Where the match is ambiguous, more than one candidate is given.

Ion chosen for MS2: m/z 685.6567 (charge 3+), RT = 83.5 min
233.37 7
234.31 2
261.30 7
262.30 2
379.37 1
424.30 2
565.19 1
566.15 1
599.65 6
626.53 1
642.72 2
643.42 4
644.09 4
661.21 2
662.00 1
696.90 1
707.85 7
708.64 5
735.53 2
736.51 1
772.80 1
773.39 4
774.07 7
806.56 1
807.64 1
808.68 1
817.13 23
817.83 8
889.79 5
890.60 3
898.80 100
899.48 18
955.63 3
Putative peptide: FLYSMEGVNHAAAMTGEVK, probability 90%
Modifications: none | Chemical formula: C90H139N23O28S2 | Theoretical neutral mass: 2053.9601 Da | Precursor error: -5.8 ppm | Explained intensity: 14% | Bonds covered: 1 of 18 | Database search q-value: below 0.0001 | Protein match: Ribulose bisphosphate carboxylase large chain (rbcL, Q9GFX2) | Residues: 193-211 | Taxon: Prymnesium parvum
Peak identities: a2 at 233.37 | b2 at 261.30 | a8 at 899.48

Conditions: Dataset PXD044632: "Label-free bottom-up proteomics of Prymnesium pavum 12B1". Organism of origin: Prymnesium parvum. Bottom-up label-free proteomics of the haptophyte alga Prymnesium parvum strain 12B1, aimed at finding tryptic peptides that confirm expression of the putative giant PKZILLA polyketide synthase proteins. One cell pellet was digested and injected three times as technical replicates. Sample details: strain: 12B1; material: lyophilized cell pellet; extract: tryptic peptides (urea/SDS lysate). The digestion used trypsin. These are CID spectra acquired on Orbitrap Fusion. Fragment masses are of low resolution, good to about 0.5 m/z.